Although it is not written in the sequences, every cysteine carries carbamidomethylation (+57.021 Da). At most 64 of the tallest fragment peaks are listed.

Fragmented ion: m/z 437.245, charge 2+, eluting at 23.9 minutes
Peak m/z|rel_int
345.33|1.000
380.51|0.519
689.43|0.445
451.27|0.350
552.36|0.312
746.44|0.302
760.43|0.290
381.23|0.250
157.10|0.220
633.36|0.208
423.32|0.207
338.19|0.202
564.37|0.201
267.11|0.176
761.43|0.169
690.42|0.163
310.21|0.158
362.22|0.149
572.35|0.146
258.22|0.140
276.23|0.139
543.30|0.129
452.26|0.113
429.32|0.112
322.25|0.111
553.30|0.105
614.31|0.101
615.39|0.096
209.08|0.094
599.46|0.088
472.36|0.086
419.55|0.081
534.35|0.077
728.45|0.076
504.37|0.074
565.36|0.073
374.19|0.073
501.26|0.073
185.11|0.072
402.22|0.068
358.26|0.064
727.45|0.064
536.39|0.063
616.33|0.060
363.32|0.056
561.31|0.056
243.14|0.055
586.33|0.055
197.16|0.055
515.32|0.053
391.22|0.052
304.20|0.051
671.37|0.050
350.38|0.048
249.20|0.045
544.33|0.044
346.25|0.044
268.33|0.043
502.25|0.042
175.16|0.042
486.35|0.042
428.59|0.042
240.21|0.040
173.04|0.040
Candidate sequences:
1. LAHELYK, high
Mods: none
Theoretical neutral mass: 872.4756 Da
Backbone bonds with an ion: 6 of 6
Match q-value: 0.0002
Order not fixed by the main ion series: none
Fragment assignments: [(310.21, "y2 +YK"), (423.32, "y3 +L"), (552.36, "y4 +E"), (689.43, "y5 +H"), (345.33, "y5++"), (760.43, "y6 +A"), (380.51, "y6++"), (185.11, "b2 +LA"), (322.25, "b3 +H"), (451.27, "b4 +E"), (564.37, "b5 +L"), (727.45, "b6 +Y"), (534.35, "y4-H2O"), (671.37, "y5-H2O"), (304.20, "b3-H2O"), (157.10, "a2"), (536.39, "a5"), (452.26, "b4 iso1"), (553.30, "y4 iso1"), (565.36, "b5 iso1"), (690.42, "y5 iso1"), (761.43, "y6 iso1")]

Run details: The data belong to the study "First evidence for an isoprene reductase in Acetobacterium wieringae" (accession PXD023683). Recorded for this sample: organism: enrichment culture (Acetobacterium wieringae and Comamonas sp.); material: cells; medium: H2/bicarbonate minimal medium; treatment: isoprene; time: 10 days. enzyme=trypsin. The peptide ions were fragmented by HCD; the mass spectrometer was Orbitrap Fusion Lumos. Expect fragment mass errors of up to 0.5 m/z.